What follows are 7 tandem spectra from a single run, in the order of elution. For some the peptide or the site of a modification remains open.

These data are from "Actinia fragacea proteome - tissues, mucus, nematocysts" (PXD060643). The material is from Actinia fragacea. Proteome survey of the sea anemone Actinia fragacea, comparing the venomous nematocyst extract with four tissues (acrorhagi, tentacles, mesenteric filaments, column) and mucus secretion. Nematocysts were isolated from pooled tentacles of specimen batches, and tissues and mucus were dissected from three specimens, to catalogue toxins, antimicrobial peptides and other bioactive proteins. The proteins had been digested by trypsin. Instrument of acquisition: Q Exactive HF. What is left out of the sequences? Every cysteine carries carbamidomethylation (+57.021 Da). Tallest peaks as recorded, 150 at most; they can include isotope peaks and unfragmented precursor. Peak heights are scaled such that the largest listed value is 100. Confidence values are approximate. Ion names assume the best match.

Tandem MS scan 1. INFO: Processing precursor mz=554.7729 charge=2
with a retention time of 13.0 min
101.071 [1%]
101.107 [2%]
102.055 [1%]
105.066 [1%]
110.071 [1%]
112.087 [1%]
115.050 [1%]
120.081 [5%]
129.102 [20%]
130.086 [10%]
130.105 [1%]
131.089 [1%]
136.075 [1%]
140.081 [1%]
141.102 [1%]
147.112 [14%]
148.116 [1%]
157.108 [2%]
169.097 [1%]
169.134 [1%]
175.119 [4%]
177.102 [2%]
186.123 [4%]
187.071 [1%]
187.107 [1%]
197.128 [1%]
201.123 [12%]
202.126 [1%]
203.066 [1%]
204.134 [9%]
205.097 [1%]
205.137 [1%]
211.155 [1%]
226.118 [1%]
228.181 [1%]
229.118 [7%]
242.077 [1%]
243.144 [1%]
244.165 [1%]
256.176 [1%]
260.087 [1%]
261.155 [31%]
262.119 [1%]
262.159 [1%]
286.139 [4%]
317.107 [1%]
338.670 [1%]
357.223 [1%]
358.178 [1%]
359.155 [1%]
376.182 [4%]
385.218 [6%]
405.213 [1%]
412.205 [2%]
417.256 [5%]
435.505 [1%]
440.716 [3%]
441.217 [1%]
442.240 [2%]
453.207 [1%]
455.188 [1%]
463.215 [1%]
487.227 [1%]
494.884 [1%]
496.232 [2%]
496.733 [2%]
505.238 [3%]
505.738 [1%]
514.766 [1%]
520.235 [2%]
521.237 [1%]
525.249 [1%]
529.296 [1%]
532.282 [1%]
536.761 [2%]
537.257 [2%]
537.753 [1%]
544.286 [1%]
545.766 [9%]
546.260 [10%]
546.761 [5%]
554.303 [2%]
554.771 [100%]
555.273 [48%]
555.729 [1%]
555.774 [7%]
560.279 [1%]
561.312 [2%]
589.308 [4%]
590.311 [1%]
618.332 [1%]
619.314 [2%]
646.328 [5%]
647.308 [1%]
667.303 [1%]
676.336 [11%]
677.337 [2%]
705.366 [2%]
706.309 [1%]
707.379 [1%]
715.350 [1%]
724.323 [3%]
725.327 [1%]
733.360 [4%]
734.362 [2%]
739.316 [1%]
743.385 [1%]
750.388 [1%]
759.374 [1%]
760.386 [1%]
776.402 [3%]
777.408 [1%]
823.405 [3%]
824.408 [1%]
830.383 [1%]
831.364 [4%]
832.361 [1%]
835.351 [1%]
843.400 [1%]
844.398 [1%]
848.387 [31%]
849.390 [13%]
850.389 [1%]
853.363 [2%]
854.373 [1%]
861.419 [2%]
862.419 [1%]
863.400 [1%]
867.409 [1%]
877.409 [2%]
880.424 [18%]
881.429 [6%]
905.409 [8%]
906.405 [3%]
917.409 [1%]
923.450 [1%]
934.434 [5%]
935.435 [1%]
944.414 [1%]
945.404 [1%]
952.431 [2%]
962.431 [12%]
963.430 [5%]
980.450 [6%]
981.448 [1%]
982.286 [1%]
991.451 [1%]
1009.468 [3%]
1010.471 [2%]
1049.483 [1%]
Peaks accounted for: no ion series assigned
Peptide matches: none found

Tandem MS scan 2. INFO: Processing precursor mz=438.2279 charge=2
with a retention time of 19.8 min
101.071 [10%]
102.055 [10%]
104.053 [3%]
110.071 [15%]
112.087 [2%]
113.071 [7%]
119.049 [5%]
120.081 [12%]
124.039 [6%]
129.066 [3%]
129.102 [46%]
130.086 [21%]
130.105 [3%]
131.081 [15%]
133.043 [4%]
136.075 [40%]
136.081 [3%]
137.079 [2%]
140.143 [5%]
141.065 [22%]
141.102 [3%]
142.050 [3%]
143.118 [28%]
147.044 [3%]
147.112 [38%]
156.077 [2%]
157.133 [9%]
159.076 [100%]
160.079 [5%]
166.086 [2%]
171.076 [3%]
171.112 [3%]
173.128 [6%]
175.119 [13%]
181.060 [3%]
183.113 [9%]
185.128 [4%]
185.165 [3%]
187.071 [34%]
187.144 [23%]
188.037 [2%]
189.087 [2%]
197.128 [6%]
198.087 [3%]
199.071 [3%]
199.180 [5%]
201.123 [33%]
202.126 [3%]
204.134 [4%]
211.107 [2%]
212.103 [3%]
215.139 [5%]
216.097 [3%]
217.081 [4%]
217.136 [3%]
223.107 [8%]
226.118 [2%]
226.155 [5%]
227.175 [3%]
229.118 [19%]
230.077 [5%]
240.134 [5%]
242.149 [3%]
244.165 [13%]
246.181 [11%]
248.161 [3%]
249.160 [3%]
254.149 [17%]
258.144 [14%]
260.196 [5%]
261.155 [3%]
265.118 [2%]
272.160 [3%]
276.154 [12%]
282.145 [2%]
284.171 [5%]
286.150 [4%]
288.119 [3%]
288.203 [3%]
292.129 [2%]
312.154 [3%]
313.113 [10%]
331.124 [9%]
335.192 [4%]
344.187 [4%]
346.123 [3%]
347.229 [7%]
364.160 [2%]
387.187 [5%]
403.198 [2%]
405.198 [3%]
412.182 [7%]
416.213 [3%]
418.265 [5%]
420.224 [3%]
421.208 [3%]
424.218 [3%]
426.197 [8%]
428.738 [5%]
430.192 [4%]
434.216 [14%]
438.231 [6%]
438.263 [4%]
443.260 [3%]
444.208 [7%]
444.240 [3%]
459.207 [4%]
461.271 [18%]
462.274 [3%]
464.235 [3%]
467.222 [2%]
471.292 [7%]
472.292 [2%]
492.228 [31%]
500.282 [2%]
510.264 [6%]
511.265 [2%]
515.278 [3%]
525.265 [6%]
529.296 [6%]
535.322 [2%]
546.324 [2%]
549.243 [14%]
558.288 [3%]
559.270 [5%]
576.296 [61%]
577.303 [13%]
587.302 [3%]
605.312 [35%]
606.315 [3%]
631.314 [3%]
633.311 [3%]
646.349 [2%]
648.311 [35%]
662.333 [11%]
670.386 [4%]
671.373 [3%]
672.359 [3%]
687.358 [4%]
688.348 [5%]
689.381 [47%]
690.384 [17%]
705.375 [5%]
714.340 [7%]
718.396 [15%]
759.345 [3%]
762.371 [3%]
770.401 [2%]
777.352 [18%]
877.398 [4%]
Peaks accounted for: 147.11 is y1+; 246.18 is y2+; 347.23 is y3+; 461.27 is y4+; 576.30 is y5+; 689.38 is y6+; 187.07 is b2+; 129.10 is y1-H2O+; 130.09 is y1-NH3+; 443.26 is y4-H2O+; 444.24 is y4-NH3+; 558.29 is y5-H2O+; 559.27 is y5-NH3+; 671.37 is y6-H2O+; 672.36 is y6-NH3+; 282.15 is b3-H2O+; 159.08 is a2+; 272.16 is a3+; 313.11 is DNT-H2O internal; 331.12 is DNT internal; 430.19 is DNTV internal; 444.21 is LDNT internal; 130.11 is y1-H2O+ 13C; 160.08 is a2+ 13C; 462.27 is y4+ 13C; 577.30 is y5+ 13C; 690.38 is y6+ 13C
Peptide matches:
  DALDNTVK (98%)
Bond coverage: 6 of 7

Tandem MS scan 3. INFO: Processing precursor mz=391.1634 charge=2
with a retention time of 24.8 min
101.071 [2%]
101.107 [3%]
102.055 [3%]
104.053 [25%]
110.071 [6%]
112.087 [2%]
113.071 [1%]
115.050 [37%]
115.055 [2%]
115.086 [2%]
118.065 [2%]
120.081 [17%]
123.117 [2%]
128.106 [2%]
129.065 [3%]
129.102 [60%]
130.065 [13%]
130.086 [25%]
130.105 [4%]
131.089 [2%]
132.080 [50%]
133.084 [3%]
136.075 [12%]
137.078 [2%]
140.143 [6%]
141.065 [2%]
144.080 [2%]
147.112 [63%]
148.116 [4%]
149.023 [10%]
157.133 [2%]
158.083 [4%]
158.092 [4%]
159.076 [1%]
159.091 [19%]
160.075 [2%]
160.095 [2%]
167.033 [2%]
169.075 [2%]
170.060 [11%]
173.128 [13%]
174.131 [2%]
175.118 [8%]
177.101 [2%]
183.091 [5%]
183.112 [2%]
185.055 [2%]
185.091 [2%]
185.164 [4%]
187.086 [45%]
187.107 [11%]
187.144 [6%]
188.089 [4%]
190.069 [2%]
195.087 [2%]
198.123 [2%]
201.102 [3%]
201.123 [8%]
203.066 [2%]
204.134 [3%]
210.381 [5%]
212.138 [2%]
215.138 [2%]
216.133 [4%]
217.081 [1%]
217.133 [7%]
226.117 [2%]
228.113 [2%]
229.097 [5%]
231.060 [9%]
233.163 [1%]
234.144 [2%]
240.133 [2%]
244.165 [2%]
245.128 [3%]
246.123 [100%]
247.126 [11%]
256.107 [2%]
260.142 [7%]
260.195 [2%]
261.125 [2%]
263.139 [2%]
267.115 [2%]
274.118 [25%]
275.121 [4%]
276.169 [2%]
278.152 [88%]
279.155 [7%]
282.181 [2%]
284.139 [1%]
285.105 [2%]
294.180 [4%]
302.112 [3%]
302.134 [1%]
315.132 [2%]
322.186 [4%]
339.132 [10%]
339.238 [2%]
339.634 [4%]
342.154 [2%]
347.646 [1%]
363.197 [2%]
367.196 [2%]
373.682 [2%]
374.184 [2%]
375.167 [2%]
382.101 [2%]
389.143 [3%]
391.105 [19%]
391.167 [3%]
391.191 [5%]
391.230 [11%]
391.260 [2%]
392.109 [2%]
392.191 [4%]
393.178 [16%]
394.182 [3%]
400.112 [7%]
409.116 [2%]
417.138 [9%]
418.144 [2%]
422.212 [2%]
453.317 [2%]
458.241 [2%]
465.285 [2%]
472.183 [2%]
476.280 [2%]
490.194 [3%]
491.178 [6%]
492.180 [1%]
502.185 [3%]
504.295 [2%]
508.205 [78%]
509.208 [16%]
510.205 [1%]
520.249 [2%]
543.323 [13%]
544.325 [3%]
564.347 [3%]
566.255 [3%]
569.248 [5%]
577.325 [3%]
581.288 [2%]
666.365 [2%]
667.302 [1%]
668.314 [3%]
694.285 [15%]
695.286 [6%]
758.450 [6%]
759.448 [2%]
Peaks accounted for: no ion series assigned
Peptide matches: no reliable match

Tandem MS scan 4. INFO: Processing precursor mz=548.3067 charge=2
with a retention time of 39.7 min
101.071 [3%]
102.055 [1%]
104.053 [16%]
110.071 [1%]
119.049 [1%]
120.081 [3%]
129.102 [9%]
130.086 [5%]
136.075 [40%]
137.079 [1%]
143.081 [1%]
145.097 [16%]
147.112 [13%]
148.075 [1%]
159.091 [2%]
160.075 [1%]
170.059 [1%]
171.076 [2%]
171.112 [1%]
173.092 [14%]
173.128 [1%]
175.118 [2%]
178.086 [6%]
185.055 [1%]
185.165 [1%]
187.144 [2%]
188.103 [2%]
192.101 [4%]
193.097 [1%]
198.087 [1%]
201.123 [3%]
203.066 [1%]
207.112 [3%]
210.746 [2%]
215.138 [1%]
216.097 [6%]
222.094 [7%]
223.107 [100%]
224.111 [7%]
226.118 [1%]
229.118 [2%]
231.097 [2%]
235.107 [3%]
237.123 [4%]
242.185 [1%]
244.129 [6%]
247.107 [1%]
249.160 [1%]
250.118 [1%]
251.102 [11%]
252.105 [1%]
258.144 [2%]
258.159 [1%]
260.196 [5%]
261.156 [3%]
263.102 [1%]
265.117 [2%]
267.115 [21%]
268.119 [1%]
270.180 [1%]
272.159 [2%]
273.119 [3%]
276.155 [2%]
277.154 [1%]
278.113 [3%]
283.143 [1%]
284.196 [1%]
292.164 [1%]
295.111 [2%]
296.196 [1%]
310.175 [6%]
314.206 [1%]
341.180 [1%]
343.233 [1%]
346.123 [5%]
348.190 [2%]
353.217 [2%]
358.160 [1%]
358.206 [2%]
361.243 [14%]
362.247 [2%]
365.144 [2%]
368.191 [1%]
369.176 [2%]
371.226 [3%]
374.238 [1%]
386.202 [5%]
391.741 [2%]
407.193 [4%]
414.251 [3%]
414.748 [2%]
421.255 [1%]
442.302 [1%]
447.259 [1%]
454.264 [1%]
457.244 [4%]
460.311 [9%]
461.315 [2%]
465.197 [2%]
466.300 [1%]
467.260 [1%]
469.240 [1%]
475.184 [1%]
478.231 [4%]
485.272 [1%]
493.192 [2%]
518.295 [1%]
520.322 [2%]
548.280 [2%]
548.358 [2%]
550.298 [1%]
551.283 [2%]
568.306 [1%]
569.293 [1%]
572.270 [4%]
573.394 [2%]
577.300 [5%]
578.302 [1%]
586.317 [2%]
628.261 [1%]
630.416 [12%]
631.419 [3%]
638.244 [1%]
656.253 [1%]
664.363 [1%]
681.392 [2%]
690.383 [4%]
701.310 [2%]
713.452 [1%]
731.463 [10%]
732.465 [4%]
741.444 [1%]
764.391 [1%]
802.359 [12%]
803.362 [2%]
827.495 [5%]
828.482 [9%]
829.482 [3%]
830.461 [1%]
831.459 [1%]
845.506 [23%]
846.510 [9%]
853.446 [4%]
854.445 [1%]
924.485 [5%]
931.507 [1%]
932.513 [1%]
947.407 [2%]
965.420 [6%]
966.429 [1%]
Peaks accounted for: no ion series assigned
Peptide matches: no peptide assigned
Part of the spectrum fits: MYTEDFYK, 2+, precursor 548.74. Ions: 147.11 is y1+; 295.11 is b2+; 310.18 is y2+; 457.24 is y3+; 572.27 is y4+; 701.31 is y5+; 802.36 is y6+; 965.42 is y7+

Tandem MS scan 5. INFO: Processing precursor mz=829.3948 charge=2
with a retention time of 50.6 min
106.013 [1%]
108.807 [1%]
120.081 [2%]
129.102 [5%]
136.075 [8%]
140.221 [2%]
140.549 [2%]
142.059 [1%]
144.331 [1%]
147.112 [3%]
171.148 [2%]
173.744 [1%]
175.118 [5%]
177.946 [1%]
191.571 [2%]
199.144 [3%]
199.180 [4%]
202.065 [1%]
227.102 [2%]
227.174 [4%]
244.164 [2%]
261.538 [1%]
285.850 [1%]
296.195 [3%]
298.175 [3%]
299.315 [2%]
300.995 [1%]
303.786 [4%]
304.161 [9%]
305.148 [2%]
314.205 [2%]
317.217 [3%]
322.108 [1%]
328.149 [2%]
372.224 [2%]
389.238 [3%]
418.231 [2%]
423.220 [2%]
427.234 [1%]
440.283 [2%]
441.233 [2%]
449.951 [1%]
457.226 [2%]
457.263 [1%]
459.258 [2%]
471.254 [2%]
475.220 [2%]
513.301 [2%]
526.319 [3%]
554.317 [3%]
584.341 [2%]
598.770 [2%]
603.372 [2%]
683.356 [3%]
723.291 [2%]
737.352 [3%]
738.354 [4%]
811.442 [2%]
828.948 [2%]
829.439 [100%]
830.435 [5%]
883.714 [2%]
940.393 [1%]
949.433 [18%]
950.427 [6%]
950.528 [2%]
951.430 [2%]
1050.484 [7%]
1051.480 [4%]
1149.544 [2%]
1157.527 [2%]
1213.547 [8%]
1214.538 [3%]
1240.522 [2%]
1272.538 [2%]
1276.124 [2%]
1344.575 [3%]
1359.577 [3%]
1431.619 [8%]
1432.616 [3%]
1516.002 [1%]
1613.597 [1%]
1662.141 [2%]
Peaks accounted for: 175.12 is y1+; 949.43 is y8+; 475.22 is y8++; 1050.48 is y9+; 1213.55 is y10+; 1344.58 is y11+; 1431.62 is y12+; 227.17 is b2+; 314.21 is b3+; 598.77 is y10-NH3++; 296.20 is b3-H2O+; 427.23 is b4-H2O+; 199.18 is a2+; 136.08 is imm Y; 1051.48 is y9+ 13C; 1432.62 is y12+ 13C
Peptide matches:
  ILSMYTPANEYEAR (90%)
Bond coverage: 6 of 13

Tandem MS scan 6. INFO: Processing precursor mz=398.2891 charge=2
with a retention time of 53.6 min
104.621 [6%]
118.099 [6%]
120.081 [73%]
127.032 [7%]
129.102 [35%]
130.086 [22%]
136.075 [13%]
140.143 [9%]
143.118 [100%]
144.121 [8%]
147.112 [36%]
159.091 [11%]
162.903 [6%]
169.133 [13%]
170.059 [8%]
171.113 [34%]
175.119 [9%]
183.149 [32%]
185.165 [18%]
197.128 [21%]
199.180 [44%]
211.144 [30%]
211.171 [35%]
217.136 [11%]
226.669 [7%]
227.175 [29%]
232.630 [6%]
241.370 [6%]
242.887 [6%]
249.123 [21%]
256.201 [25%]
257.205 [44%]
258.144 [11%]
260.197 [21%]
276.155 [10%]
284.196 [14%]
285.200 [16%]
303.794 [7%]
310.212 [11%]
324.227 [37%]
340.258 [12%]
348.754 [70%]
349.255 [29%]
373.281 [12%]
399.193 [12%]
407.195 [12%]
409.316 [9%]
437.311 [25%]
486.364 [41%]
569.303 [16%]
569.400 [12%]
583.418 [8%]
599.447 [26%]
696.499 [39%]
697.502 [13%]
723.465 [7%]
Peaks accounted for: 147.11 is y1+; 260.20 is y2+; 373.28 is y3+; 486.36 is y4+; 599.45 is y5+; 696.50 is y6+; 348.75 is y6++; 197.13 is b2+; 310.21 is b3+; 129.10 is y1-H2O+; 130.09 is y1-NH3+; 169.13 is a2+; 324.23 is PIL internal; 340.26 is ILL internal; 437.31 is PILL internal; 349.26 is y6++ 13C; 697.50 is y6+ 13C
Peptide matches:
  VPILLIK (45%)
  VPLLLIK (45%)
Leucine and isoleucine cannot be told apart here.

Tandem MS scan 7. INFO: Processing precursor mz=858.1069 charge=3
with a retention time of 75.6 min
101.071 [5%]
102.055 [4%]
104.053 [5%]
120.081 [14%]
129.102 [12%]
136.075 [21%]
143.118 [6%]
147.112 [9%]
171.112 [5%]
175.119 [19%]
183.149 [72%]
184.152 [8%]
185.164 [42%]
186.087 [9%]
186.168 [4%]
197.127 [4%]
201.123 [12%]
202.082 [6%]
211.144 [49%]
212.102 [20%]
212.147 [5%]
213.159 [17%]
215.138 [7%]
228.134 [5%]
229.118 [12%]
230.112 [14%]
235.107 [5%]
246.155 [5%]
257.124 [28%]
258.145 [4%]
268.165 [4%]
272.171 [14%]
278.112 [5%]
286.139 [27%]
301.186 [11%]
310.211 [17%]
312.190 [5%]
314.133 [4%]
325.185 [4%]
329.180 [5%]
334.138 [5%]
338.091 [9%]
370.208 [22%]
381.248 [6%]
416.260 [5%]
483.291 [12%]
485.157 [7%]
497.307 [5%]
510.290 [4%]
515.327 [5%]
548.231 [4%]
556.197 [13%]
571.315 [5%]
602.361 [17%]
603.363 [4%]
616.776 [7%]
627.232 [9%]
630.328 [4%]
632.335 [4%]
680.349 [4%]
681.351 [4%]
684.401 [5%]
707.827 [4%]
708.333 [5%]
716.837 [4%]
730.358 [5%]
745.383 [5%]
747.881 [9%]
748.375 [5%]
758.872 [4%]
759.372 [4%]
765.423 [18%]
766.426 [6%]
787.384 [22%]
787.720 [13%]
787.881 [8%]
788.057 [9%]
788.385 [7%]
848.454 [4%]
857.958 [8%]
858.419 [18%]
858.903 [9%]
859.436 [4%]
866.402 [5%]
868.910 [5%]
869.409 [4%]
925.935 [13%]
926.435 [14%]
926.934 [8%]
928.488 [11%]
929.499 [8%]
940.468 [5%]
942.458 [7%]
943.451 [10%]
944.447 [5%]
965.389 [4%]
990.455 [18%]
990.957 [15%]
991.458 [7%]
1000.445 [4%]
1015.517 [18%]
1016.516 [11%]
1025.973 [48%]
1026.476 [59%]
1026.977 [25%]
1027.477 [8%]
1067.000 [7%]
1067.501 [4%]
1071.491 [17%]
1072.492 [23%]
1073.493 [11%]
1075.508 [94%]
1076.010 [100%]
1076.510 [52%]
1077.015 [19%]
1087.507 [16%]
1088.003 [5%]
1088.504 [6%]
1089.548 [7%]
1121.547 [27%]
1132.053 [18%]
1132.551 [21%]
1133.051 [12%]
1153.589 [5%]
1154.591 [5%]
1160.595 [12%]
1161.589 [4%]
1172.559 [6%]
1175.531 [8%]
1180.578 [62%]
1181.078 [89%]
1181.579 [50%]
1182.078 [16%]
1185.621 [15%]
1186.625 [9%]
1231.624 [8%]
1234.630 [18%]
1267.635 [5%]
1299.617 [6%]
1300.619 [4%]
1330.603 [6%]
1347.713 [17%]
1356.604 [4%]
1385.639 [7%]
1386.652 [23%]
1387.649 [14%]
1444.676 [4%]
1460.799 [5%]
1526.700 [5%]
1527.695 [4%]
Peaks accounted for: no ion series assigned
Peptide matches: unassigned